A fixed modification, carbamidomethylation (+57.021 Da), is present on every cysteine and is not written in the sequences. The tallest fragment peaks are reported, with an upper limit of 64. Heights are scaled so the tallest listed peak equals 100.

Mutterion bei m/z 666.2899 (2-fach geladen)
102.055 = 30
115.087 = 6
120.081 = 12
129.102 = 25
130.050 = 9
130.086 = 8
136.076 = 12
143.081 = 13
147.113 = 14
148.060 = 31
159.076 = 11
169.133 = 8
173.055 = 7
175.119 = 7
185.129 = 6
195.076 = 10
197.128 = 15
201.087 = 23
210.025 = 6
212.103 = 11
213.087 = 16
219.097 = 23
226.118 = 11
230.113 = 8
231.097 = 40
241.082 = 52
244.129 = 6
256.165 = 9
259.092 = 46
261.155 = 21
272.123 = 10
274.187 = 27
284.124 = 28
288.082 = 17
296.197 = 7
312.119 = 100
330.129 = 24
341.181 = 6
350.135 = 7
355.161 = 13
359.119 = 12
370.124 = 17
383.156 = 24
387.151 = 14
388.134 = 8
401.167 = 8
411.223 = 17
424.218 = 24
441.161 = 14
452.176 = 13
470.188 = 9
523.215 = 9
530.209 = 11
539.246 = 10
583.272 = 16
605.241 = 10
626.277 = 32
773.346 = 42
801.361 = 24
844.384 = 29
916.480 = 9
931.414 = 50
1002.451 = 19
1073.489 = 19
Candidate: EEAASAFSDYNK
Assignment confidence: 99%
Runners-up: n/a
Molecular formula: C57H82N14O23 | Calculated mass: 1330.5677 Da | Precursor error: -1.9 ppm | Share of listed intensity explained: 63% | Bonds covered: 10 of 11 | Protein match: F-actin-capping protein subunit alpha (PLOB_00029672, A0ABN8S083) | Location: 48-59 | Species: Porites lobata
Identified fragments: 312.12 = b3-H2O, 241.08 = b2-H2O, 931.41 = y8, 259.09 = b2, 773.35 = y6, 231.10 = a2, 626.28 = y5, 102.06 = a1, 844.38 = y7, 129.10 = y1-H2O, 330.13 = b3, 383.16 = b4-H2O, 424.22 = y3, 201.09 = internal EA, 261.16 = y2, 1002.45 = y9, 1073.49 = y10, 147.11 = y1, 143.08 = internal AA, 120.08 = immonium F, 136.08 = immonium Y, 212.10 = internal AAS-H2O, 159.08 = internal AS, 539.25 = y4, 272.12 = internal EAA, 470.19 = b5-H2O, 130.09 = y1-NH3, 230.11 = internal AAS, 401.17 = b4, 350.14 = internal FSD, 115.09 = internal AA-CO, 244.13 = y2-NH3

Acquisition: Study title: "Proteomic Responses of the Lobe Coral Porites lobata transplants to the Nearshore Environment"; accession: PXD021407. The sample derives from Porites lobata. Cleavage enzyme: trypsin. The spectra come from Q Exactive, and fragmentation was by HCD.